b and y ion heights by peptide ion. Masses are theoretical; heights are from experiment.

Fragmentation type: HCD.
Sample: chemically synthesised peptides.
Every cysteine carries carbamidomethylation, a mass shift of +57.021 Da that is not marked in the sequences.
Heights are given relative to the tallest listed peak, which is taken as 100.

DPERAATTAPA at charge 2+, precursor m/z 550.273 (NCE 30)
187.108;100 <y2+>
258.145;5 <y3+>
421.704;2 <b8++>
457.222;2 <b9++>
640.305;3 <b6+>
741.353;2 <b7+>
842.400;8 <b8+>
913.437;61 <b9+>

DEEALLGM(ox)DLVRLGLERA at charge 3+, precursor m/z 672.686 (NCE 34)
245.077;59 <b2+>
246.156;4 <y2+>
374.119;41 <b3+>
407.748;4 <y7++>
445.157;39 <b4+>
457.283;2 <y8++>
488.283;1 <y4+>
513.825;15 <y9++>
545.304;4 <y5+>
558.241;11 <b5+>
571.338;4 <y10++>
644.856;6 <y11++>
658.388;4 <y6+>
671.325;2 <b6+>
673.366;100 <y12++>
729.909;75 <y13++>
786.451;40 <y14++>
821.969;28 <y15++>
886.490;14 <y16++>

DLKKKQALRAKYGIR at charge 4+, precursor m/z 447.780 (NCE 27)
175.119;3 <y1+>
229.118;3 <b2+>
307.205;7 <b5++>
345.224;7 <y3+>
371.235;3 <b6++>
435.270;10 <y11+++>
477.968;28 <y12+++>
488.806;7 <y8++>
508.288;3 <y4+>
520.667;100 <y13+++>
524.325;24 <y9++>
558.361;7 <y14+++>
588.354;14 <y10++>
652.401;7 <y11++>
716.449;7 <y12++>

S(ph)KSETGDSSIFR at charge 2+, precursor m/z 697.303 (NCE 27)
175.119;7 <y1+>
296.101;6 <b2+>
322.187;7 <y2+>
383.133;3 <b3+>
435.271;2 <y3+>
512.175;3 <b4+>
522.303;3 <y4+>
609.336;33 <y5+>
613.804;10 <y11++>
724.362;8 <y6+>
781.384;33 <y7+>
785.271;4 <b7+>
882.432;52 <y8+>
1011.474;80 <y9+>
1098.506;100 <y10+>

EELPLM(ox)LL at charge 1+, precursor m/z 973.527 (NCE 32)
245.186;3 <y2+>
259.092;21 <b2+>
372.177;10 <b3+>
392.221;37 <y3+>
469.229;10 <b4+>
505.305;4 <y4+>
582.313;9 <b5+>
602.358;100 <y5+>
715.442;14 <y6+>
729.349;19 <b6+>
842.433;5 <b7+>

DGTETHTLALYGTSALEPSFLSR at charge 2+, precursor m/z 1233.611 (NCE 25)
641.253;32 <b6+>
706.388;100 <y6+>
742.300;36 <b7+>
835.431;24 <y7+>
855.384;41 <b8+>
926.421;42 <b9+>
948.515;18 <y8+>
982.018;27 <y18++>
1019.552;18 <y9+>
1032.542;17 <y19++>
1039.505;71 <b10+>
1106.584;21 <y10+>
1147.587;15 <y21++>
1176.098;56 <y22++>
1202.569;86 <b11+>
1264.653;63 <y12+>
1360.638;14 <b13+>
1427.717;70 <y13+>
1540.801;43 <y14+>
1611.838;54 <y15+>
1631.791;12 <b16+>
1724.922;23 <y16+>
1760.834;51 <b17+>
1825.969;24 <y17+>
1963.028;12 <y18+>

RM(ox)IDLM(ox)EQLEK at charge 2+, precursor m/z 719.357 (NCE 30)
147.113;100 <y1+>
276.155;60 <y2+>
389.239;37 <y3+>
396.691;19 <b6++>
461.212;23 <b7++>
517.298;27 <y4+>
525.241;23 <b8++>
532.255;39 <b4+>
581.783;10 <b9++>
645.339;26 <b5+>
646.341;28 <y5+>
792.374;31 <b6+>
793.376;21 <y6+>
906.460;26 <y7+>
921.417;31 <b7+>
1049.475;38 <b8+>
1134.571;9 <y9+>
1162.559;27 <b9+>
1291.602;35 <b10+>

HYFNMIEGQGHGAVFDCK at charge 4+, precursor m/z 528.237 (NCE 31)
147.113;18 <y1+>
281.624;2 <b4++>
301.130;23 <b2+>
307.143;64 <y2+>
422.170;14 <y3+>
448.198;10 <b3+>
467.216;9 <y8++>
495.727;11 <y9++>
559.756;5 <y10++>
562.241;89 <b4+>
569.239;18 <y4+>
588.267;52 <y11++>
589.258;8 <b10++>
652.788;81 <y12++>
668.307;6 <y5+>
693.281;100 <b5+>
709.330;19 <y13++>
739.344;6 <y6+>
796.366;27 <y7+>
806.365;5 <b6+>
933.425;7 <y8+>
982.414;2 <b17++>
990.446;12 <y9+>

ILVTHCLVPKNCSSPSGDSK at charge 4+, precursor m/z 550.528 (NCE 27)
147.113;3 <y1+>
227.175;22 <b2+>
234.145;25 <y2+>
295.643;11 <y6++>
339.159;2 <y7++>
362.694;2 <b6++>
406.193;2 <y4+>
419.236;4 <b7++>
421.859;1 <y12+++>
468.770;3 <b8++>
493.225;5 <y5+>
519.711;2 <y10++>
583.759;2 <y11++>
590.278;34 <y6+>
591.607;21 <y16+++>
625.289;20 <y17+++>
632.285;49 <y12++>
658.312;100 <y18+++>
677.310;9 <y7+>
681.820;7 <y13++>
696.007;63 <y19+++>
724.381;6 <b6+>
738.362;4 <y14++>
761.897;1 <b13++>
764.342;5 <y8+>
818.377;11 <y15++>
837.465;10 <b7+>
886.906;3 <y16++>
924.373;3 <y9+>
936.534;10 <b8+>
1038.416;5 <y10+>
1263.563;2 <y12+>

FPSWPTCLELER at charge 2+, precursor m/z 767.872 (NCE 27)
175.119;3 <y1+>
245.128;10 <b2+>
332.160;12 <b3+>
417.246;3 <y3+>
509.255;14 <y8++>
518.240;14 <b4+>
546.288;2 <y4+>
602.295;11 <y9++>
645.811;1 <y10++>
659.372;2 <y5+>
694.337;32 <y11++>
819.403;3 <y6+>
920.451;6 <y7+>
1017.503;100 <y8+>
1118.498;1 <b9+>
1203.583;10 <y9+>
1290.615;21 <y10+>
1387.667;2 <y11+>